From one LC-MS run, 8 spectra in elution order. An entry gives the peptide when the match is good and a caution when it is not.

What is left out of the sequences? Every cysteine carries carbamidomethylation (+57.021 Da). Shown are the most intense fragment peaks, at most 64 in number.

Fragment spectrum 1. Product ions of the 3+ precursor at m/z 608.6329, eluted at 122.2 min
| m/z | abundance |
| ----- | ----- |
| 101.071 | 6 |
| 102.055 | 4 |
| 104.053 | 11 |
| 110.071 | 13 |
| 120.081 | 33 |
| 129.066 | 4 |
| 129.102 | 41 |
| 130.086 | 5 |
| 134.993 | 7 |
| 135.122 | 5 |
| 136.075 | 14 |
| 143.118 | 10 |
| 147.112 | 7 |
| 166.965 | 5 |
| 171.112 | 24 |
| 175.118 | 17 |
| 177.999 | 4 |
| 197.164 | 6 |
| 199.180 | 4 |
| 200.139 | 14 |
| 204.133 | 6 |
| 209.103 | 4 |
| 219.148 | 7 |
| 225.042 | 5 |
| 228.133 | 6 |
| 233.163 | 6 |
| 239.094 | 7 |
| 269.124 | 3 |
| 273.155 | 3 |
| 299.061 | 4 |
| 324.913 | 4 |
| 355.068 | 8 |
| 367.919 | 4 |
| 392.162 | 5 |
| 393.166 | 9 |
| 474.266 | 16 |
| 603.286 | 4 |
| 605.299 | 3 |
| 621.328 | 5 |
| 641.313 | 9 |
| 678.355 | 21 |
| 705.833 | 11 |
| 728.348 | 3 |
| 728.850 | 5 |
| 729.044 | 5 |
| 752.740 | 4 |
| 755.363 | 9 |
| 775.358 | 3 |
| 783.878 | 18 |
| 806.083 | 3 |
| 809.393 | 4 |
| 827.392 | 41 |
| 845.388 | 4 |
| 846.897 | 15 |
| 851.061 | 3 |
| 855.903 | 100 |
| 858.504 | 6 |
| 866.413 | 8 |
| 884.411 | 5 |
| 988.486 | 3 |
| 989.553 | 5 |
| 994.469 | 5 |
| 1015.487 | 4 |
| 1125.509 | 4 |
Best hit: IGSGVERMGAGMGFGLER (confidence 99%)
Explained intensity: 60%
Backbone bonds with an ion: 14 of 17
Source protein: Heterogeneous nuclear ribonucleoprotein M (HNRNPM, P52272)
Residues whose order the peaks leave open: G9-A10, G15-E17
Fragment ions: internal GA-28 at 101.071, immonium E at 102.055, immonium M at 104.053, immonium F at 120.081, internal GA at 129.066, a2 at 143.118, b2 at 171.112, y1 at 175.118, y4 at 474.266, y5 at 621.328, y12^2 at 641.313, y6 at 678.355, y13^2 at 705.833, y14^2 at 755.363, y15-17^2 at 775.358, y15^2 at 783.878, y7 at 809.393, y16^2 at 827.392, y17-18^2 at 846.897, y17^2 at 855.903, y8 at 866.413, y10 at 994.469, b11 at 1015.487, y11 at 1125.509

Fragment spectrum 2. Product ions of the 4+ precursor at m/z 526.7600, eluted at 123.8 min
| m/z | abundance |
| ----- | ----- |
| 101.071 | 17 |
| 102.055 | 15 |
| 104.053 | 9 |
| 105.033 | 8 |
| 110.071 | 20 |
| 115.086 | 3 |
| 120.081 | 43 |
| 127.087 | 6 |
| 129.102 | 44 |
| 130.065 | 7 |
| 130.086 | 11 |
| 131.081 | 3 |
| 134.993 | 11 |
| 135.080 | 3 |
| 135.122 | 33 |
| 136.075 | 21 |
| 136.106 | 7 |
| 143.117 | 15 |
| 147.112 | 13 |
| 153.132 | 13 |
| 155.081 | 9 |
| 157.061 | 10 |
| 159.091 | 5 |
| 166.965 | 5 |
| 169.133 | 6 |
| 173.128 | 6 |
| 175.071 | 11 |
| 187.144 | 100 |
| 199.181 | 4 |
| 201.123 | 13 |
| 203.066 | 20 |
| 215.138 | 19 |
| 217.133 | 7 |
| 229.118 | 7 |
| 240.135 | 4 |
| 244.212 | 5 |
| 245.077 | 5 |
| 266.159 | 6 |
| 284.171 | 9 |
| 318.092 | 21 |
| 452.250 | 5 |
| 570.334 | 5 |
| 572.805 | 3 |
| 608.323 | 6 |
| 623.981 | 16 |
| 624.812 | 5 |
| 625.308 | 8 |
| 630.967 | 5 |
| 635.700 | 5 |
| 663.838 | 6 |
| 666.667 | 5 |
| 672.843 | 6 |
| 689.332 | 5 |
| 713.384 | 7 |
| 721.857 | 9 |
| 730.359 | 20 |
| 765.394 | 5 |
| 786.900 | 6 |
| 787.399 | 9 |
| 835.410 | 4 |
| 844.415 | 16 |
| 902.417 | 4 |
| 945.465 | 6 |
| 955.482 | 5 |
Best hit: TLSDDLDEAAKEFQEKHK (confidence 99%)
Explained intensity: 63%
Backbone bonds with an ion: 10 of 17
Source protein: RNA cytidine acetyltransferase (NAT10, Q9H0A0)
Residues whose order the peaks leave open: T1-L2, S3-D4, A10-K11, E12-K16
Fragment ions: immonium Q at 101.071, immonium E at 102.055, immonium H at 110.071, immonium F at 120.081, y1-18 at 129.102, y1-17 at 130.086, y1 at 147.112, internal LS-28 at 173.128, internal SD-28 at 175.071, a2 at 187.144, internal LS at 201.123, internal SD at 203.066, b2 at 215.138, internal DL at 229.118, internal DE at 245.077, y2-18 at 266.159, y2 at 284.171, internal SDD at 318.092, y9^2 at 572.805, y10^2 at 608.323, y11-18^2 at 663.838, y11^2 at 672.843, y12^2 at 730.359, y13^2 at 786.900, y13^2 iso1 at 787.399, y14-18^2 at 835.410, y14^2 at 844.415, b16-17^2 at 902.417, y7 at 945.465

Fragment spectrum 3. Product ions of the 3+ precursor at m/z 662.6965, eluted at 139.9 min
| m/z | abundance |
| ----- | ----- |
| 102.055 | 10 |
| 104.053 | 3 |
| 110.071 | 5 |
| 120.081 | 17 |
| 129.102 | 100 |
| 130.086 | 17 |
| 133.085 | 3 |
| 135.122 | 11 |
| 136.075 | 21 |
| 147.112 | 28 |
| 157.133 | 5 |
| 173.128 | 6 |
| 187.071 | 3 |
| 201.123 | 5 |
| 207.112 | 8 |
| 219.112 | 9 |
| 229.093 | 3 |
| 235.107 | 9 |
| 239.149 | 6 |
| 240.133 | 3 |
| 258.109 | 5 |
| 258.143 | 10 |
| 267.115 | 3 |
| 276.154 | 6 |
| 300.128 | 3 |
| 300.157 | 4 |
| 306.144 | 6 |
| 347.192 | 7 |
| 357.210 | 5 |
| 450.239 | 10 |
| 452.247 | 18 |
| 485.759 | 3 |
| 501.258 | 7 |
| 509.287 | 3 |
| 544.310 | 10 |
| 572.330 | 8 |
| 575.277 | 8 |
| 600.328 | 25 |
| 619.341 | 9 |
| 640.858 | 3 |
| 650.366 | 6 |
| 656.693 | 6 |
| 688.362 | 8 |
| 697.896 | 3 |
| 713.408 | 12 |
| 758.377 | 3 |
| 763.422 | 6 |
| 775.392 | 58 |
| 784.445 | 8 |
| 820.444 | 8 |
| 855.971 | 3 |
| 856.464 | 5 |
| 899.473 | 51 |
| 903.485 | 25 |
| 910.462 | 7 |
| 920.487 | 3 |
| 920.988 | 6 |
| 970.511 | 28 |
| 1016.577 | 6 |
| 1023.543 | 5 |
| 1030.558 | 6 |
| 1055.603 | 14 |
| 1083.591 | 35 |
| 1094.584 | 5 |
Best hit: VRMNVLADALKSINNAEK (confidence 99%)
Explained intensity: 83%
Backbone bonds with an ion: 14 of 17
Source protein: Small ribosomal subunit protein uS8 (RPS15A, P62244)
Residues whose order the peaks leave open: V1-N4
Fragment ions: immonium E at 102.055, immonium M at 104.053, b2-17^2 at 120.081, y1-18 at 129.102, y1-17 at 130.086, y1 at 147.112, internal SI-28 at 173.128, internal AD at 187.071, internal SI at 201.123, internal NN at 229.093, b2-17 at 239.149, internal ADA at 258.109, y2-18 at 258.143, y2 at 276.154, internal NNA at 300.128, internal LAD at 300.157, y3 at 347.192, b6^2 at 357.210, b8^2 at 450.239, y8^2 at 452.247, b9^2 at 485.759, b4 at 501.258, y10^2 at 544.310, a5 at 572.330, y5 at 575.277, b5 at 600.328, b12-18^2 at 640.858, prec-18^3 at 656.693, y6 at 688.362, b13-17^2 at 697.896, b6 at 713.408, b14^2 at 763.422, y7 at 775.392, b7 at 784.445, b15^2 at 820.444, b16^2 at 855.971, b16^2 iso1 at 856.464, b8 at 899.473, y8 at 903.485, b17^2 at 920.487, b17^2 iso1 at 920.988, b9 at 970.511, y9 at 1016.577, a10 at 1055.603, b10 at 1083.591

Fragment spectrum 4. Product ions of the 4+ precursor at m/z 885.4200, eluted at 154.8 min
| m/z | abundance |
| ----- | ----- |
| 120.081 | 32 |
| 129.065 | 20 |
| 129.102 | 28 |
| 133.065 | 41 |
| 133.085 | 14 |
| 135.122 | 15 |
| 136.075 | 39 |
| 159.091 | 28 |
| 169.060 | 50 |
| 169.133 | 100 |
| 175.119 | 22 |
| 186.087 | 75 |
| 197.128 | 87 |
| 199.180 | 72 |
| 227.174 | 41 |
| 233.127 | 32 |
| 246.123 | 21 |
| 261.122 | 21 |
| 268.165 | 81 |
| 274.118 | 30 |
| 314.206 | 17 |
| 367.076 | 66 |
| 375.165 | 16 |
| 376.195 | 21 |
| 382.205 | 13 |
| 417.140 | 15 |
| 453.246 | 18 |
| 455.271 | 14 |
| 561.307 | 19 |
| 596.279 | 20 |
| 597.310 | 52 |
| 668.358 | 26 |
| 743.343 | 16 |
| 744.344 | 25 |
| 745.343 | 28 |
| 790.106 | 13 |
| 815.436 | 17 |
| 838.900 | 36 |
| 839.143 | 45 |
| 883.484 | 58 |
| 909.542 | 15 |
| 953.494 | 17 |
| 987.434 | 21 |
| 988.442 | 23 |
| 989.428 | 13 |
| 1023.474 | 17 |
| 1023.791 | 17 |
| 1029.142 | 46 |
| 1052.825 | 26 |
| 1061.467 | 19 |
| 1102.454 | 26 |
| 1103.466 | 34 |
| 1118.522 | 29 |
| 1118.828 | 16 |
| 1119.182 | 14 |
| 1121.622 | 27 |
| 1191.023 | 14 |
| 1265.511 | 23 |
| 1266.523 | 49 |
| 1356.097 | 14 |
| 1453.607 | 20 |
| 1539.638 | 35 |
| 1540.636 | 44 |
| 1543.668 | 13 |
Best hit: GQPVAPYNTTQFLMDDHDQEEPDLKTGLYSK at M+1 (confidence 50%) or GQPVAPYNTTQFLMDDHDQ(deam)EEPDLKTGLYSK (confidence 10%) or another sequence or form (confidence 40%)
Fragment ions (top candidate): immonium F at 120.081, y1-18 at 129.102, immonium Y at 136.075, b2-17 at 169.060, b2 at 186.087, internal PVA at 268.165, internal PYN at 375.165, b4 at 382.205, b5 at 453.246, y8^2 at 455.271, y10^2 at 561.307, y6 at 668.358, y19^3 at 745.343, y29^4 at 838.900, y8 at 909.542, y26^3 at 1029.142, y27^3 at 1052.825, y10 at 1121.622

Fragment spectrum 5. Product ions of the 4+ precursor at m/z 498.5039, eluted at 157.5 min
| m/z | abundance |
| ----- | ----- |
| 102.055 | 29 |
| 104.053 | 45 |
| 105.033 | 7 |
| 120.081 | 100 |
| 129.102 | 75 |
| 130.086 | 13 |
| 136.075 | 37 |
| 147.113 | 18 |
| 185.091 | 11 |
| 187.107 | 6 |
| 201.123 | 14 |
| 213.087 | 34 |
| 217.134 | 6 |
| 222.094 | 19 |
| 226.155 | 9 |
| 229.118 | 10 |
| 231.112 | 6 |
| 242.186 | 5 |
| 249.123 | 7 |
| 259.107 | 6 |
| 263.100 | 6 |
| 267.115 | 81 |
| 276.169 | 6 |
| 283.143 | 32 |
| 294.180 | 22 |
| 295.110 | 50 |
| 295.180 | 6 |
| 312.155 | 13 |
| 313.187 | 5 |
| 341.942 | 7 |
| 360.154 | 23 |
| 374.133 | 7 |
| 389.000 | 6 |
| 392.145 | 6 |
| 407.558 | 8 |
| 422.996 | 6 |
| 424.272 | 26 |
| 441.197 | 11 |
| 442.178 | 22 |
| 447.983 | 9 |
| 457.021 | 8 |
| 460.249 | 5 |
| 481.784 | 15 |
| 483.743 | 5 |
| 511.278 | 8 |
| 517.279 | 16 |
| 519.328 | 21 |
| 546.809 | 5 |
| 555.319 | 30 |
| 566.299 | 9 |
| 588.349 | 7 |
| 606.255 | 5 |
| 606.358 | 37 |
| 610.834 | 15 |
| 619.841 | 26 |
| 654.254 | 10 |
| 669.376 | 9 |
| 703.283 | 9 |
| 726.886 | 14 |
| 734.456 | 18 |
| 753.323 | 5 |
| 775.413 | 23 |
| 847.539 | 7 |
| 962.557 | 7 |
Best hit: MYFPDVEFDIKSPKFK (confidence 99%)
Explained intensity: 85%
Backbone bonds with an ion: 13 of 15
Source protein: Neuroblast differentiation-associated protein AHNAK (AHNAK, Q09666)
Residues whose order the peaks leave open: M1-Y2, P13-K14
Fragment ions: immonium E at 102.055, immonium M at 104.053, immonium F at 120.081, y1-18 at 129.102, y1-17 at 130.086, immonium Y at 136.075, y1 at 147.113, internal SP at 185.091, internal VE-28 at 201.123, internal PD at 213.087, internal PK at 226.155, internal VE at 229.118, internal IK at 242.186, internal FD at 263.100, a2 at 267.115, y2-18 at 276.169, y2 at 294.180, b2 at 295.110, internal PDV at 312.155, internal KSP at 313.187, internal FPD at 360.154, internal EFD-18 at 374.133, internal EFD at 392.145, y7^2 at 424.272, internal PDVE at 441.197, b3 at 442.178, y8^2 at 481.784, y13^3 at 517.279, y4 at 519.328, y9-17^2 at 546.809, y9^2 at 555.319, y14^3 at 566.299, y5-18 at 588.349, y5 at 606.358, y10-18^2 at 610.834, y10^2 at 619.841, b5 at 654.254, y11^2 at 669.376, y12^2 at 726.886, y6 at 734.456, b6 at 753.323, y13^2 at 775.413, y7 at 847.539, y8 at 962.557

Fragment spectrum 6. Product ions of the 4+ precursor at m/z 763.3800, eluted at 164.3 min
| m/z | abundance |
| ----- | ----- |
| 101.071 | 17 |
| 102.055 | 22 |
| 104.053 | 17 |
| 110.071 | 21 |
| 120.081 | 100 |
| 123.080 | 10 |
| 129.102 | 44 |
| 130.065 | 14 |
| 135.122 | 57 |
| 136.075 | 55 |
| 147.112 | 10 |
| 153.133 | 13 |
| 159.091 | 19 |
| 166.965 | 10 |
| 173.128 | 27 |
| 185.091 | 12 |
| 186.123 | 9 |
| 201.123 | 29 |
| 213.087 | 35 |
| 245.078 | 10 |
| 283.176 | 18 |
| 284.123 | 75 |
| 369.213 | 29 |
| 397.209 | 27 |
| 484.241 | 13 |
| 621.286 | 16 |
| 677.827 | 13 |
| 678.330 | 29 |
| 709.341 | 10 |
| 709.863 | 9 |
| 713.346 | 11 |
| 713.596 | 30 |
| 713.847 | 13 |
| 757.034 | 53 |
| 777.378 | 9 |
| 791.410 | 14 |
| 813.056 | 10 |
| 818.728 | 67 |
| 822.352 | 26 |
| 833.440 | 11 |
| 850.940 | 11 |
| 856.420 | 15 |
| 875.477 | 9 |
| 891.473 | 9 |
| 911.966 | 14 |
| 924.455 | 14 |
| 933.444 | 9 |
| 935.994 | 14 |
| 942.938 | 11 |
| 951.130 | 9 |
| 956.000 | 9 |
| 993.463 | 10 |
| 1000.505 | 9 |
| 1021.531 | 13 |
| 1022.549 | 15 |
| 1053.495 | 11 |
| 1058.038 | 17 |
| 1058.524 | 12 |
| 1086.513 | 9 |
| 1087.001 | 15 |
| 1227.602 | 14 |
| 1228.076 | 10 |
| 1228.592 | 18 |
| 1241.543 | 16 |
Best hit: LSPDAIPGKWTSQDSLLGMEFSGRDASGK (confidence 90%)
Explained intensity: 52%
Backbone bonds with an ion: 12 of 28
Source protein: Fatty acid synthase (FASN, P49327)
Residues whose order the peaks leave open: L1-S2, P3-A5, P7-K9, S12-L16, G18-M19, S22-G28
Fragment ions: immonium Q at 101.071, immonium E at 102.055, immonium M at 104.053, immonium F at 120.081, y1-18 at 129.102, y1 at 147.112, immonium W at 159.091, a2 at 173.128, y2-18 at 186.123, b2 at 201.123, internal PGK at 283.176, internal PDA at 284.123, internal PDAI at 397.209, b5 at 484.241, y12^2 at 621.286, y13^2 at 677.827, y27^4 at 713.346, y27^4 iso1 at 713.596, y27^4 iso2 at 713.847, y8 at 777.378, y23^3 at 818.728, y24^3 at 856.420, y9 at 924.455, y18^2 at 942.938, y19^2 at 993.463, y10 at 1053.495, y20^2 at 1086.513, y23^2 at 1227.602, y12 at 1241.543

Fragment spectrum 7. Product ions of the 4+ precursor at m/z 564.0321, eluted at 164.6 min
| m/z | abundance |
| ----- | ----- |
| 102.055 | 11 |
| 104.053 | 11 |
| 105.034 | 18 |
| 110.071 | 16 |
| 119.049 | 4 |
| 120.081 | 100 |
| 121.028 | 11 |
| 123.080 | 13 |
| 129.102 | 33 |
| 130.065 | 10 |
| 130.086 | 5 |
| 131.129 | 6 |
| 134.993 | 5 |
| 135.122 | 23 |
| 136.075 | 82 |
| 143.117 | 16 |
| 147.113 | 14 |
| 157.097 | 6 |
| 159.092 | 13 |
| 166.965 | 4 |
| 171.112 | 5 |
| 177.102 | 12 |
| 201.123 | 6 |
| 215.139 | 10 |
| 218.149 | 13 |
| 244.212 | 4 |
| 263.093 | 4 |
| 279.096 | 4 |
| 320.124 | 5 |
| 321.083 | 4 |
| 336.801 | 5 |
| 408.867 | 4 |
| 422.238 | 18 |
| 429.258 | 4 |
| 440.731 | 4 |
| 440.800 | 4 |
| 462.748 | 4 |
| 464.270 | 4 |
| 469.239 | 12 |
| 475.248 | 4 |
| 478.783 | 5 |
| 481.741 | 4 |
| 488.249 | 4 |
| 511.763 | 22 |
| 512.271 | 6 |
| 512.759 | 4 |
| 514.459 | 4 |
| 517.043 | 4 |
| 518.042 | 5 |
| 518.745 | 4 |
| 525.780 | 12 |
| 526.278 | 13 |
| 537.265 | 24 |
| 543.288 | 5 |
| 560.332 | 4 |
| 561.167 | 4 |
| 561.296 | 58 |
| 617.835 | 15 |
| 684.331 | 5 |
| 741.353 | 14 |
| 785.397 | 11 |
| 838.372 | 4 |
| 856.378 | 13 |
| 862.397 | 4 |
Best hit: VGIADGHRMLAIYDGFDGFAK (confidence 99%)
Explained intensity: 66%
Backbone bonds with an ion: 12 of 20
Source protein: ATP-dependent 6-phosphofructokinase, platelet type (PFKP, Q01813)
Residues whose order the peaks leave open: V1-G2, I3-M9, G18-F19
Fragment ions: immonium M at 104.053, immonium H at 110.071, immonium F at 120.081, a2 at 129.102, y1-17 at 130.086, immonium Y at 136.075, internal GI-28 at 143.117, y1 at 147.113, b2 at 157.097, internal GI at 171.112, y2-17 at 201.123, y2 at 218.149, internal YD at 279.096, internal DGF at 320.124, y4 at 422.238, b9^2 at 469.239, b10^2 at 525.780, b10^2 iso1 at 526.278, y5 at 537.265, b11^2 at 561.296, b12^2 at 617.835, y6 at 684.331, y7 at 741.353, b15^2 at 785.397, y8-18 at 838.372, y8 at 856.378

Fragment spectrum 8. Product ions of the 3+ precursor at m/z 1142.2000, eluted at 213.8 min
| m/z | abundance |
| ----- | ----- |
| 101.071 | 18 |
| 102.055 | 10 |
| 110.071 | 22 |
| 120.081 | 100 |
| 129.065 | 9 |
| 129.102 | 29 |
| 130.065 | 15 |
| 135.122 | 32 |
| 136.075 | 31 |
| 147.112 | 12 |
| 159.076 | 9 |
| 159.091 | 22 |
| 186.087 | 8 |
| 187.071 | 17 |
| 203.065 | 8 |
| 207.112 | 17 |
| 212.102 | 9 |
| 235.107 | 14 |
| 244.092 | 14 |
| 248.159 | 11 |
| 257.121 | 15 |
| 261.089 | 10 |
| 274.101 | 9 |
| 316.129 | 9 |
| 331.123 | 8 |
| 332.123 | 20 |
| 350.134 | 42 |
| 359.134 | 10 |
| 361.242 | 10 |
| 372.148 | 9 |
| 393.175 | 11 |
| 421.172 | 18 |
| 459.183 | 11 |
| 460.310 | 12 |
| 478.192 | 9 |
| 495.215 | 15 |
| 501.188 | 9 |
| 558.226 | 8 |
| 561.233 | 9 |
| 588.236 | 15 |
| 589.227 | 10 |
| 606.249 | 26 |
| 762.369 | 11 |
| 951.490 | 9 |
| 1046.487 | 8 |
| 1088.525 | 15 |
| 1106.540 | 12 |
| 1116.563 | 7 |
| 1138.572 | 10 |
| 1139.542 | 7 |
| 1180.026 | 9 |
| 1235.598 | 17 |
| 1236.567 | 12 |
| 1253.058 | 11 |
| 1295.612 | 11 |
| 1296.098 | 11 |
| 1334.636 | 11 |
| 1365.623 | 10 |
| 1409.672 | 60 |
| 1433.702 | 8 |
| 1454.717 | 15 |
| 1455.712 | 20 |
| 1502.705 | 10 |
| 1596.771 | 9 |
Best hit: FSDAGQPMSFVLEFHFEPNEYFTNEVLTK at M+1 (confidence 90%)
Explained intensity: 67%
Backbone bonds with an ion: 11 of 28
Source protein: Nucleosome assembly protein 1-like 1 (NAP1L1, P55209)
Residues whose order the peaks leave open: F1-S2, P7-M8, S9-E17, P18-E25
Fragment ions: immonium Q at 101.071, immonium E at 102.055, immonium H at 110.071, immonium F at 120.081, internal AG at 129.065, y1-18 at 129.102, immonium Y at 136.075, y1 at 147.112, internal DA-28 at 159.076, internal GQ at 186.087, internal DA at 187.071, internal SD at 203.065, a2 at 207.112, internal PN at 212.102, b2 at 235.107, internal NE at 244.092, y2 at 248.159, internal AGQ at 257.121, internal SDA at 274.101, internal PMS at 316.129, internal SDAG at 331.123, b3-18 at 332.123, b3 at 350.134, y3 at 361.242, internal DAGQ at 372.148, a4 at 393.175, b4 at 421.172, y4 at 460.310, b5 at 478.192, b6-18 at 588.236, b6-17 at 589.227, b6 at 606.249, y21^2 at 1295.612, y23^2 at 1409.672, y12 at 1454.717, y12 iso1 at 1455.712

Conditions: Source organism: Homo sapiens. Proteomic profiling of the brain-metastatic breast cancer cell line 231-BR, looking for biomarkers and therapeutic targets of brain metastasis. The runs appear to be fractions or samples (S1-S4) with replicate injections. Q-Exactive Plus LC-MS/MS proteomics of cell lysate; S1-S4 are fractions or sample sets, with 'Neg' and 'Pos' probably denoting set labels. The sample was digested using trypsin. Fragmented by HCD.